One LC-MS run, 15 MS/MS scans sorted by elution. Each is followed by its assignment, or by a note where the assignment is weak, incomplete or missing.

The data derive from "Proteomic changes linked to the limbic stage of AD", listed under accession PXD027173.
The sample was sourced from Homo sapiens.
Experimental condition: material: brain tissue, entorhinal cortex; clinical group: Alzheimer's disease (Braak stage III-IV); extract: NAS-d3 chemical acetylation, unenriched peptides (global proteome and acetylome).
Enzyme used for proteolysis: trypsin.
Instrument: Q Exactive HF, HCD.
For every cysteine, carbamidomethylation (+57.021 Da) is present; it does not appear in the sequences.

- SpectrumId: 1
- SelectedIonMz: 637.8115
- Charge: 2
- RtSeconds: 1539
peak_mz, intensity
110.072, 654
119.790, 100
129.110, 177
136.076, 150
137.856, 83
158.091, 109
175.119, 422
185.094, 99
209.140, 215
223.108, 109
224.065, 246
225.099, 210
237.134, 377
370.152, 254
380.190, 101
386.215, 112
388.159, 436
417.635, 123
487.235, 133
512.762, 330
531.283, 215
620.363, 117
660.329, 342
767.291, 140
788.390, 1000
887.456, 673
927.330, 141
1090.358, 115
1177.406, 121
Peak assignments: 175.119 -> y1, 531.283 -> y4, 660.329 -> y5, 788.390 -> y6, 887.456 -> y7, 512.762 -> y8^2, 388.159 -> b3, 487.235 -> b4, 158.091 -> y1-NH3, 370.152 -> b3-H2O, 223.108 -> a2, 209.140 -> internal HV-CO, 225.099 -> internal SH, 237.134 -> internal HV, 110.072 -> immonium H, 136.076 -> immonium Y
Likeliest peptide: YSHVQEVQER [firm, 98%]

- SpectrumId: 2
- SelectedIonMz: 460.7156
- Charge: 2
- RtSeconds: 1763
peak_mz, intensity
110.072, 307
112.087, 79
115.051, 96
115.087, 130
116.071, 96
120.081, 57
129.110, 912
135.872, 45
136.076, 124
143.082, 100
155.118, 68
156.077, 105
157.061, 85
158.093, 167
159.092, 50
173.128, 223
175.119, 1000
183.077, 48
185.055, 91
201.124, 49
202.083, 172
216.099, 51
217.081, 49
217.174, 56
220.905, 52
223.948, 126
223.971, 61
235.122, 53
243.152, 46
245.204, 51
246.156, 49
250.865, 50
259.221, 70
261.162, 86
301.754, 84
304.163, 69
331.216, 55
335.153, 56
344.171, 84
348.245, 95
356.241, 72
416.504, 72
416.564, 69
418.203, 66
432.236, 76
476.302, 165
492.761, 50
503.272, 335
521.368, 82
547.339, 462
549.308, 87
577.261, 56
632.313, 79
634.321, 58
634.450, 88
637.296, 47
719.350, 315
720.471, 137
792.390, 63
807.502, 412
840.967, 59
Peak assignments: 175.119 -> y1, 432.236 -> y3, 503.272 -> y4, 632.313 -> y5, 719.350 -> y6, 202.083 -> b2, 158.093 -> y1-NH3, 344.171 -> y2-NH3, 185.055 -> b2-NH3, 112.087 -> immonium R-NH3, 159.092 -> immonium W
Likeliest peptide: SNSEAAWR [good, 85%]

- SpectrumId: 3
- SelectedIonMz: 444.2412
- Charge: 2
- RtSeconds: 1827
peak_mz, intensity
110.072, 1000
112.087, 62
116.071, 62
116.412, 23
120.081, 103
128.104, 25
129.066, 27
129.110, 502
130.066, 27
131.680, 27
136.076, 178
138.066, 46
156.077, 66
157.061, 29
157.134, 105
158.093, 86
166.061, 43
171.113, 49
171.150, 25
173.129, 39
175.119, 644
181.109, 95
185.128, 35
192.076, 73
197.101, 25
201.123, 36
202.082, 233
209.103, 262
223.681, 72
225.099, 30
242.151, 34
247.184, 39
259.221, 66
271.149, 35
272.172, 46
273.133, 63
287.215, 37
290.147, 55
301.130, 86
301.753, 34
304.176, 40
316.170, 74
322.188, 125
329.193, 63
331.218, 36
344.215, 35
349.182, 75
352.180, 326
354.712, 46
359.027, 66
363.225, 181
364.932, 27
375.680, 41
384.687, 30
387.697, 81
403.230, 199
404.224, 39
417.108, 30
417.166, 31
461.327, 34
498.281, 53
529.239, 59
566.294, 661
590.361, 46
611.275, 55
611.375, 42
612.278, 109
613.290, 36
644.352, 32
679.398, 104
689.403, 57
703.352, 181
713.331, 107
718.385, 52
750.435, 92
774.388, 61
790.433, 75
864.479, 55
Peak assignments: 175.119 -> y1, 290.147 -> y2, 403.230 -> y3, 566.294 -> y4, 703.352 -> y5, 352.180 -> y5^2, 774.388 -> y6, 387.697 -> y6^2, 185.128 -> b2, 322.188 -> b3, 158.093 -> y1-NH3, 304.176 -> b3-H2O, 157.134 -> a2, 181.109 -> internal AH-CO, 209.103 -> internal AH, 273.133 -> internal HY-CO, 301.130 -> internal HY, 529.239 -> internal HYID, 110.072 -> immonium H, 112.087 -> immonium R-NH3, 136.076 -> immonium Y
Likeliest peptide: LAHYIDR [tentative, 55%]; IAHYLDR [speculative, 35%]
Mass alone cannot separate the I and L versions.

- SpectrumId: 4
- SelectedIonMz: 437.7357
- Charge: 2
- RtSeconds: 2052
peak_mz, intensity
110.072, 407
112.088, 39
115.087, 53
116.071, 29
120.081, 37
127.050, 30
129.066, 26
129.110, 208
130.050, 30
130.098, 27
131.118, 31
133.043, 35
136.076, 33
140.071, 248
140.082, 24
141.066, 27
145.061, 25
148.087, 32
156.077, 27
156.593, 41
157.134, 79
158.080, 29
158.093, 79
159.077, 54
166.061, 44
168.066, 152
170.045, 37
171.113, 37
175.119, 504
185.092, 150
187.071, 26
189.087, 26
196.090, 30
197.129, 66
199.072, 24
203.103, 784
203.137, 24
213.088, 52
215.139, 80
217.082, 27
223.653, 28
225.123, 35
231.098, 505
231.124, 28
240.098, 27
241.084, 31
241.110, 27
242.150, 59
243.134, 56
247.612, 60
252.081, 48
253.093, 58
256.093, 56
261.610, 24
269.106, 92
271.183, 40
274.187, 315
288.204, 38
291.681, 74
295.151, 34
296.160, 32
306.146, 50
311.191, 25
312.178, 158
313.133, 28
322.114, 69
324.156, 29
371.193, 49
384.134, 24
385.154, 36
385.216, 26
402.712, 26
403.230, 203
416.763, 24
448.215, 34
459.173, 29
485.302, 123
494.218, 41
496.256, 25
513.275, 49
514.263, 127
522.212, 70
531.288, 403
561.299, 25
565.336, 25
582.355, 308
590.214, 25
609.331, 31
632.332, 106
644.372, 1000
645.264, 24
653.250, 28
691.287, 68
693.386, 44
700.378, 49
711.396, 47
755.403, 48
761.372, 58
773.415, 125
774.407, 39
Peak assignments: 175.119 -> y1, 274.187 -> y2, 403.230 -> y3, 531.288 -> y4, 644.372 -> y5, 773.415 -> y6, 231.098 -> b2, 158.093 -> y1-NH3, 385.216 -> y3-H2O, 513.275 -> y4-H2O, 514.263 -> y4-NH3, 755.403 -> y6-H2O, 213.088 -> b2-H2O, 203.103 -> a2, 215.139 -> internal EL-CO, 225.123 -> internal EL-H2O, 242.150 -> internal LQ, 243.134 -> internal EL, 371.193 -> internal ELQ, 112.088 -> immonium R-NH3
Likeliest peptide: TELQEVR [good, 95%]

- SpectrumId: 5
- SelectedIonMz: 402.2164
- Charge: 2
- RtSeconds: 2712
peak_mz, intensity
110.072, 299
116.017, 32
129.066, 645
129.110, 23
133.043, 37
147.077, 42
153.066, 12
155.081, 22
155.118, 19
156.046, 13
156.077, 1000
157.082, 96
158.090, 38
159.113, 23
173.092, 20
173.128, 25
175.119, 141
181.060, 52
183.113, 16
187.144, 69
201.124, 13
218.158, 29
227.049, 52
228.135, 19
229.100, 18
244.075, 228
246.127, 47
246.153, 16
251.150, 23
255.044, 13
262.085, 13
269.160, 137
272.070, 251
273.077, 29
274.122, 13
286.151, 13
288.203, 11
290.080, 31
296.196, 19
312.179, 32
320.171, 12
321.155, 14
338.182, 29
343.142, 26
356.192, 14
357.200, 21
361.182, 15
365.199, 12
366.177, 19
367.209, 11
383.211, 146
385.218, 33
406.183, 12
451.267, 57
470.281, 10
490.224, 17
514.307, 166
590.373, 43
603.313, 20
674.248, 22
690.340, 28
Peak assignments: 175.119 -> y1, 361.182 -> y3, 490.224 -> y4, 603.313 -> y5, 690.340 -> y6, 201.124 -> b2, 158.090 -> y1-NH3, 183.113 -> b2-H2O, 296.196 -> b3-H2O, 173.128 -> a2
Likeliest peptide: LSLEADR [tentative, 50%]; LSLEGER [tentative, 40%]
Another sequence also explains some of the peaks.

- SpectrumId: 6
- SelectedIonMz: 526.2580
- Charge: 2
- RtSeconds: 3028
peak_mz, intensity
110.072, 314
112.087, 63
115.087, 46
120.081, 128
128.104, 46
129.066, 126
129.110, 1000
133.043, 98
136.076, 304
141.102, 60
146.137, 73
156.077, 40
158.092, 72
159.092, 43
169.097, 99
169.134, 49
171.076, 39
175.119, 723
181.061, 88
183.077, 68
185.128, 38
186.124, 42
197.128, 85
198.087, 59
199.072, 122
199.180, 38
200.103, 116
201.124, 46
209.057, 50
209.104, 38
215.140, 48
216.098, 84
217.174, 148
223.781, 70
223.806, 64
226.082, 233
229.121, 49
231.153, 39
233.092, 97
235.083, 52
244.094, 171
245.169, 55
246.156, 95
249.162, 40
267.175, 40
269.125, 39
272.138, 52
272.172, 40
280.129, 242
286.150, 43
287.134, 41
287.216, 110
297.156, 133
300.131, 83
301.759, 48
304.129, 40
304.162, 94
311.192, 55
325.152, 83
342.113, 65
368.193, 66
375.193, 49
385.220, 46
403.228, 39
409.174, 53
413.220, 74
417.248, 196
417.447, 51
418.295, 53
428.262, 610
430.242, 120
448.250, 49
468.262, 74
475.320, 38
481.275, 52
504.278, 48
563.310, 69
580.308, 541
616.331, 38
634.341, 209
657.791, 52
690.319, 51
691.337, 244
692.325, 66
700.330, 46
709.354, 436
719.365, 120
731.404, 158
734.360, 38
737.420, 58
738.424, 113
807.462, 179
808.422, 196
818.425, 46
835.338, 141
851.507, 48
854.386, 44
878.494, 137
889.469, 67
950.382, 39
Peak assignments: 175.119 -> y1, 304.162 -> y2, 417.248 -> y3, 580.308 -> y4, 709.354 -> y5, 808.422 -> y6, 244.094 -> b2, 158.092 -> y1-NH3, 286.150 -> y2-H2O, 287.134 -> y2-NH3, 691.337 -> y5-H2O, 692.325 -> y5-NH3, 226.082 -> b2-H2O, 325.152 -> b3-H2O, 216.098 -> a2, 112.087 -> immonium R-NH3, 136.076 -> immonium Y
Likeliest peptide: ENVEYIER [firm, 98%]

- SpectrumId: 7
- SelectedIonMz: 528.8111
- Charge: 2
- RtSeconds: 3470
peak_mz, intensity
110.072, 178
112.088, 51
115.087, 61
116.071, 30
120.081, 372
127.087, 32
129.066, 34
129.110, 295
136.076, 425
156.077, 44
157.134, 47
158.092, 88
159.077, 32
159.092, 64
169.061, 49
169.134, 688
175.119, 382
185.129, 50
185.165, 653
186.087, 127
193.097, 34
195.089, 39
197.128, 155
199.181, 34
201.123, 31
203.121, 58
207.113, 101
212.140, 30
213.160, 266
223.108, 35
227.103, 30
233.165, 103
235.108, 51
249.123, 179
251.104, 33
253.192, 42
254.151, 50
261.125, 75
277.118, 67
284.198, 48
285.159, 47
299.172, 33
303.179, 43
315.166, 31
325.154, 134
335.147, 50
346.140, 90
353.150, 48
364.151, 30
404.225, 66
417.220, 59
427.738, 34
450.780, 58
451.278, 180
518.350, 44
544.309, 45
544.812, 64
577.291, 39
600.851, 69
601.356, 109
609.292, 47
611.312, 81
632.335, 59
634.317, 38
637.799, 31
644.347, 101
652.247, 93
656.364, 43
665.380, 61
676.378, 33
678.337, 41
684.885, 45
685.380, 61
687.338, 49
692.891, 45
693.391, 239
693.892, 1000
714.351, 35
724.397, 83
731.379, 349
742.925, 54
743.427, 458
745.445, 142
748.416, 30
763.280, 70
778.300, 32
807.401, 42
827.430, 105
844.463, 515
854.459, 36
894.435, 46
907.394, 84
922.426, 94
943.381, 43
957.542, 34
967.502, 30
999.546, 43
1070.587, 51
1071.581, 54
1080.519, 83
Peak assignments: 175.119 -> y1, 417.220 -> y3, 644.347 -> y5, 731.379 -> y6, 844.463 -> y7, 957.542 -> y8, 213.160 -> b2, 158.092 -> y1-NH3, 714.351 -> y6-NH3, 827.430 -> y7-NH3, 185.165 -> a2, 315.166 -> internal LSN, 112.088 -> immonium R-NH3
Likeliest peptide: VILSNIQNR [good, 85%]

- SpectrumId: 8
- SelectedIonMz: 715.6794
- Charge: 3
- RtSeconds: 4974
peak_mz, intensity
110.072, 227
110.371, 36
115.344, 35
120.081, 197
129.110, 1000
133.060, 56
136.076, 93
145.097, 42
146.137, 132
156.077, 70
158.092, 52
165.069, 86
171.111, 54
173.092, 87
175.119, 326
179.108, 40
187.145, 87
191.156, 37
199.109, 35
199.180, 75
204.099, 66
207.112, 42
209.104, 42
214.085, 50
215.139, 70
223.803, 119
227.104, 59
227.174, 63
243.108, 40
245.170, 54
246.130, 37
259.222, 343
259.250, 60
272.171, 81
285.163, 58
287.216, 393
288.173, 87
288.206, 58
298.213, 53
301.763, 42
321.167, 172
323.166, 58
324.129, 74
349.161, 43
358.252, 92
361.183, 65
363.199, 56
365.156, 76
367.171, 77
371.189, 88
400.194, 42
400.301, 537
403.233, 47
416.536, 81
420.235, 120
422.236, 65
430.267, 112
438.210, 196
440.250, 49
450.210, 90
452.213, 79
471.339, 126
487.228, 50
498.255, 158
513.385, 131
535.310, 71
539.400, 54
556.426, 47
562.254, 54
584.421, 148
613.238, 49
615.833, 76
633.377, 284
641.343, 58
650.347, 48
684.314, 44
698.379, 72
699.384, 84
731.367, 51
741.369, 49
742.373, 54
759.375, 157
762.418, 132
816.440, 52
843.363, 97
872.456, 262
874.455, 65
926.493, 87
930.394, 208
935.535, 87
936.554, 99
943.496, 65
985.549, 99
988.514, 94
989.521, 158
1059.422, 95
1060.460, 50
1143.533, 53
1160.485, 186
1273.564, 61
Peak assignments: 175.119 -> y1, 361.183 -> y3, 843.363 -> y7, 930.394 -> y8, 1059.422 -> y9, 1160.485 -> y10, 1273.564 -> y11, 759.375 -> b6, 872.456 -> b7, 985.549 -> b8, 158.092 -> y1-NH3, 741.369 -> b6-H2O, 371.189 -> b6-H2O^2, 324.129 -> internal EHG, 110.072 -> immonium H, 120.081 -> immonium F
Likeliest peptide: RPEFQTLLTESESEHGER [good, 90%]

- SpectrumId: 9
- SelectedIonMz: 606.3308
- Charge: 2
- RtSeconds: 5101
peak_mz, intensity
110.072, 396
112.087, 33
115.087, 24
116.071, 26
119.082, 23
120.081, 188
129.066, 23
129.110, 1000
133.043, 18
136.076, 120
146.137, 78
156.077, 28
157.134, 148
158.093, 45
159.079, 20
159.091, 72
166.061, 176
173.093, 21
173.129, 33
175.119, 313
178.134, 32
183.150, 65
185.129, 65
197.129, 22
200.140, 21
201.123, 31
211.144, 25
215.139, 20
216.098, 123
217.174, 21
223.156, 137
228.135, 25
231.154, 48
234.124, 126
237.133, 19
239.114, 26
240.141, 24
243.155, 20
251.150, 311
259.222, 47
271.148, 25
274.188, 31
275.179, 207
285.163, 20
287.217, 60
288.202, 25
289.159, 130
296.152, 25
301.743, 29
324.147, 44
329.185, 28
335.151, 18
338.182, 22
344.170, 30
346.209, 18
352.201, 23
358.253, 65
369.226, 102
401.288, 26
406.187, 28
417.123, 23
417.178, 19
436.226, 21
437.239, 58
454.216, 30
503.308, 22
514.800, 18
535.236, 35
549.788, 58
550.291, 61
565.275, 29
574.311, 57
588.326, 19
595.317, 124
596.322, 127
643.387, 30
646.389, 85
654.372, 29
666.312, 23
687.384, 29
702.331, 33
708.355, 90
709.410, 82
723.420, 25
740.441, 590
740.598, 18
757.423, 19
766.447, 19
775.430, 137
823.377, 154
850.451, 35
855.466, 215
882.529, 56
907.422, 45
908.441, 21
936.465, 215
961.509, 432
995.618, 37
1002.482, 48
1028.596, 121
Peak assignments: 175.119 -> y1, 288.202 -> y2, 401.288 -> y3, 646.389 -> y6, 775.430 -> y7, 961.509 -> y8, 549.788 -> y9^2, 251.150 -> b2, 406.187 -> b7^2, 158.093 -> y1-NH3, 757.423 -> y7-H2O, 223.156 -> a2, 110.072 -> immonium H, 112.087 -> immonium R-NH3, 159.091 -> immonium W, 550.291 -> y9^2 M+1
Likeliest peptide: IHWESASLLR [good, 90%]

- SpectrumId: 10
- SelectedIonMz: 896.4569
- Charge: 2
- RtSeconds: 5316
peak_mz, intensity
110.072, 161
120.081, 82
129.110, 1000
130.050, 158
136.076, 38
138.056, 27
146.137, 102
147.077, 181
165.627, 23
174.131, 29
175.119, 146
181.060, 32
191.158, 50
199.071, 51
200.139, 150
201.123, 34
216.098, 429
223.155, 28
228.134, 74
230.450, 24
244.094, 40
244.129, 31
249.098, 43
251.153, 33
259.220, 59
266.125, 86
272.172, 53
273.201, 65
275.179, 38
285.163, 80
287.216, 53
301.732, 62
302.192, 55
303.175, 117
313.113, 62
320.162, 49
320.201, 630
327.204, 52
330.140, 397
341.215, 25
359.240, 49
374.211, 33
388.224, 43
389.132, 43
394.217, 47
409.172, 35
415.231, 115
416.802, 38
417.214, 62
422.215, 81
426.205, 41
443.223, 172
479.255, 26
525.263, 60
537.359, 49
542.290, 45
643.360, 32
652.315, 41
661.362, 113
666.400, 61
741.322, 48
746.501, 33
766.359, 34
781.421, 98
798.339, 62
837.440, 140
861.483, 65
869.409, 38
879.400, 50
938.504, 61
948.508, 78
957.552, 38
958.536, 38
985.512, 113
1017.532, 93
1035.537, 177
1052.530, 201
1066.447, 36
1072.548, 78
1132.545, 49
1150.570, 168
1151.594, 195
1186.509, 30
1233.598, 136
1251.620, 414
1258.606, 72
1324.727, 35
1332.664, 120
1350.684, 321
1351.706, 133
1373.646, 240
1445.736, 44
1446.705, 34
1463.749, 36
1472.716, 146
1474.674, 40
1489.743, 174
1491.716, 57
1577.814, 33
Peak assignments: -
Likeliest peptide: no peptide assigned

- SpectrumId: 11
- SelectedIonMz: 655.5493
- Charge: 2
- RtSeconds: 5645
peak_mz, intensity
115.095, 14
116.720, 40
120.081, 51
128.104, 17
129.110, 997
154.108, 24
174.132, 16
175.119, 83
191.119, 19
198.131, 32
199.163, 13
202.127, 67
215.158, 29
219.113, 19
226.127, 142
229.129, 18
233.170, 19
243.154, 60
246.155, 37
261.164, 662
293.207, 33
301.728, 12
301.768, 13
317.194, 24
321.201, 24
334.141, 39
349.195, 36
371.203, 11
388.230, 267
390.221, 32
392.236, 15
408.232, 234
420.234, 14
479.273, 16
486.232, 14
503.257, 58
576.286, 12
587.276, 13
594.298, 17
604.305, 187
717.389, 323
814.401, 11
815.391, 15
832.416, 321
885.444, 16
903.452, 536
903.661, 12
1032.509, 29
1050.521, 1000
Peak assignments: -
Likeliest peptide: not identified

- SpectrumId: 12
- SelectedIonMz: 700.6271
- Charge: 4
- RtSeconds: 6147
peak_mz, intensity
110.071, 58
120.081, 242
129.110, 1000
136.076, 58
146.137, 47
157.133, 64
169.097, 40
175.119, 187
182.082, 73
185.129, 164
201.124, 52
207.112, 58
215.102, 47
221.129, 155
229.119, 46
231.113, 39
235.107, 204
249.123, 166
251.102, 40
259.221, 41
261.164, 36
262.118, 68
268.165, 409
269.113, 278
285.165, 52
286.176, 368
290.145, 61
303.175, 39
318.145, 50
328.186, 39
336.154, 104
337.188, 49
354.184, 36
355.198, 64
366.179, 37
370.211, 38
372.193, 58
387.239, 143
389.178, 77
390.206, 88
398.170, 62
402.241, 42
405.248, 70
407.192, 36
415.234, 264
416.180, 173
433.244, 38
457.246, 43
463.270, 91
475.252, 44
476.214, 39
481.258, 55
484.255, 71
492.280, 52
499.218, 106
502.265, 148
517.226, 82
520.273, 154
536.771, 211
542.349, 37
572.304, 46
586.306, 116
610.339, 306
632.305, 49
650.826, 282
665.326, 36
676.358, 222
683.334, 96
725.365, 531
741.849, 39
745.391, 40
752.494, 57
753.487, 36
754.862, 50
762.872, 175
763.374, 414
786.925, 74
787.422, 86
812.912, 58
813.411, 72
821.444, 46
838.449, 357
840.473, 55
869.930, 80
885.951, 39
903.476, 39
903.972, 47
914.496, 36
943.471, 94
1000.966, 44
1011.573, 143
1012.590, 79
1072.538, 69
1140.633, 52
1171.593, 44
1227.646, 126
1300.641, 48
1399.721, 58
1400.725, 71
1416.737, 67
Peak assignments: -
Likeliest peptide: no confident match

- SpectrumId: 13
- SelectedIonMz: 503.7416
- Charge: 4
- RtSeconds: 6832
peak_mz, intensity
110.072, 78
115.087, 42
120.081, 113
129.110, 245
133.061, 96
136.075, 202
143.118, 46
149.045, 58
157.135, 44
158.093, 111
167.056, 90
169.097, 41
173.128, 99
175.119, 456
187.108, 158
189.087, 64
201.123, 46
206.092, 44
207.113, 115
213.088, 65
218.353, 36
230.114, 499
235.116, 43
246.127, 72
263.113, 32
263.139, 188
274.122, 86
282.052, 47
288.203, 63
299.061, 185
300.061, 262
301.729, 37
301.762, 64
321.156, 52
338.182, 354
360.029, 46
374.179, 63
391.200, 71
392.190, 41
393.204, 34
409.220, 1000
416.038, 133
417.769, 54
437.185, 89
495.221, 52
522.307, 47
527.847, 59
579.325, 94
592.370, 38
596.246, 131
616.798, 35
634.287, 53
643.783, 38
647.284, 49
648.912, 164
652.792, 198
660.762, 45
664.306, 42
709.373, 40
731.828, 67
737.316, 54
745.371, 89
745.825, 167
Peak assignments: -
Likeliest peptide: unknown

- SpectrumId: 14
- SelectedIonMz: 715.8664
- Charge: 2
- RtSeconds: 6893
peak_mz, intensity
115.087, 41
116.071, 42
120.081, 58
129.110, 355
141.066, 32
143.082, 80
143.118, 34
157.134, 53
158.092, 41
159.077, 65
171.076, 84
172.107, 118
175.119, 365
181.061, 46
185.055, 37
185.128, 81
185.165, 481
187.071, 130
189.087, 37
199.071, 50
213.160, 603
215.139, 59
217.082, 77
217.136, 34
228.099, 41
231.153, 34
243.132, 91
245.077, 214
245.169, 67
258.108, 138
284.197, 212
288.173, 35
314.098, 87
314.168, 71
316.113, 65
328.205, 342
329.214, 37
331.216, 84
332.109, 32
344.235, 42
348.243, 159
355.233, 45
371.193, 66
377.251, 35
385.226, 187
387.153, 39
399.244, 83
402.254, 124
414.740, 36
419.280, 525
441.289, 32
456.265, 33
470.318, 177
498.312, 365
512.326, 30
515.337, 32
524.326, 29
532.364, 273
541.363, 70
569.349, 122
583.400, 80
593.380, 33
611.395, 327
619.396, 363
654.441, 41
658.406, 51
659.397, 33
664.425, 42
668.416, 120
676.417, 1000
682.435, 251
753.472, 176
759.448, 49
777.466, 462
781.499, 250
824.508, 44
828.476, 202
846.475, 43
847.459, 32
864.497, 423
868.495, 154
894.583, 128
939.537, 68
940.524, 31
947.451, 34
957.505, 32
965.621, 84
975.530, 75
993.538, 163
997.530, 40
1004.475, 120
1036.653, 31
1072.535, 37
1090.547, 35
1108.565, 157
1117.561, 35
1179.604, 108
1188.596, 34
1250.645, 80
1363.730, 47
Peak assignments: -
Likeliest peptide: unidentified

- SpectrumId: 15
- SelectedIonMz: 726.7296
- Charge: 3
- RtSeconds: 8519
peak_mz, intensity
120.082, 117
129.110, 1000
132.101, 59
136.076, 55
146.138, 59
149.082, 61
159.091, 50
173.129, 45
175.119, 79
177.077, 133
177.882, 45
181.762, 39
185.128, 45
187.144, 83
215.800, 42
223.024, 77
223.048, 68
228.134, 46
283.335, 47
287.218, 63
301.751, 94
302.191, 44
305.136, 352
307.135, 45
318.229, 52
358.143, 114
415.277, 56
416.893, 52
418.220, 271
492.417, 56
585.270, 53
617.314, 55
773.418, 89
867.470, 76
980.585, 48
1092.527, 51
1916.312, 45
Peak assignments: -
Likeliest peptide: unknown